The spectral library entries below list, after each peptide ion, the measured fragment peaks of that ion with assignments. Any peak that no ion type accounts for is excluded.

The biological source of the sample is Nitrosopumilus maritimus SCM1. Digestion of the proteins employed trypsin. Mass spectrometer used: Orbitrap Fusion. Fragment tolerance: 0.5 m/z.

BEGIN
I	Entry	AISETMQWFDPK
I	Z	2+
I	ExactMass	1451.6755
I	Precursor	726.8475
129.14 : 8 "y1-H2O",
147.09 : 10 "y1",
157.14 : 86 "a2",
185.09 : 34 "b2",
244.17 : 100 "y2 or a3",
254.17 : 6 "b3-H2O",
359.18 : 24 "y3",
502.39 : 6 "b5",
506.23 : 8 "y4",
692.36 : 33 "y5",
693.33 : 10 "y5 isotope",
802.45 : 6 "y6-H2O",
820.43 : 23 "y6",
951.46 : 23 "y7",
952.49 : 14 "y7 isotope",
1052.52 : 31 "y8",
1053.54 : 16 "y8 isotope",
1251.59 : 7 "y10-NH3",
1268.62 : 59 "y10",
1269.65 : 35 "y10 isotope"
END
Probability: 99%

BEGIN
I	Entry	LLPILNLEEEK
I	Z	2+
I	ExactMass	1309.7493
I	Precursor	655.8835
129.14 : 3 "y1-H2O",
147.12 : 5 "y1",
199.24 : 38 "a2",
227.22 : 15 "b2",
258.20 : 3 "y2-H2O",
276.16 : 5 "y2",
324.27 : 9 "b3",
387.21 : 3 "y3-H2O",
405.29 : 4 "y3",
516.26 : 2 "y4-H2O",
534.30 : 8 "y4",
535.40 : 1 "y4 isotope",
542.80 : 100 "y9++",
599.31 : 2 "y10++",
647.36 : 8 "y5",
648.40 : 2 "y5 isotope",
761.40 : 26 "y6",
762.37 : 8 "y6 isotope",
857.50 : 2 "y7-NH3",
874.50 : 82 "y7",
875.46 : 31 "y7 isotope",
987.55 : 20 "y8",
1084.62 : 58 "y9"
END
Probability: 99%

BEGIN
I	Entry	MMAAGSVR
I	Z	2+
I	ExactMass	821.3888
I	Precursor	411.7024
158.19 : 3 "y1-NH3",
175.26 : 13 "y1",
235.19 : 39 "a2",
257.23 : 4 "y2-NH3",
263.15 : 14 "b2",
274.20 : 2 "y2",
334.22 : 7 "b3",
401.31 : 4 "y4-NH3",
418.32 : 16 "y4",
419.29 : 2 "y4 isotope",
472.36 : 3 "y5-NH3",
489.39 : 29 "y5",
490.36 : 7 "y5 isotope",
542.39 : 2 "y6-H2O",
543.36 : 5 "y6-NH3",
560.40 : 100 "y6",
561.35 : 27 "y6 isotope",
691.43 : 31 "y7",
692.39 : 11 "y7 isotope"
END
Probability: 99%

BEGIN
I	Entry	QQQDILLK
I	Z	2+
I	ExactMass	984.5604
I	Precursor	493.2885
101.14 : 25 "a1",
129.08 : 65 "y1-H2O",
147.14 : 88 "y1",
229.09 : 13 "a2",
239.14 : 15 "b2-H2O",
240.13 : 51 "b2-NH3",
242.17 : 16 "y2-H2O",
257.20 : 9 "b2",
260.28 : 69 "y2",
357.22 : 15 "a3",
368.19 : 12 "b3-NH3",
373.32 : 50 "y3",
374.29 : 10 "y3 isotope",
482.22 : 29 "b4-H2O",
483.24 : 44 "b4-NH3",
484.32 : 100 "prec-H2O++",
486.40 : 28 "y4",
595.30 : 34 "b5-H2O",
601.45 : 41 "y5",
602.40 : 16 "y5 isotope",
708.46 : 35 "b6-H2O",
729.51 : 47 "y6",
730.47 : 22 "y6 isotope",
821.50 : 11 "b7-H2O"
END
Probability: 99%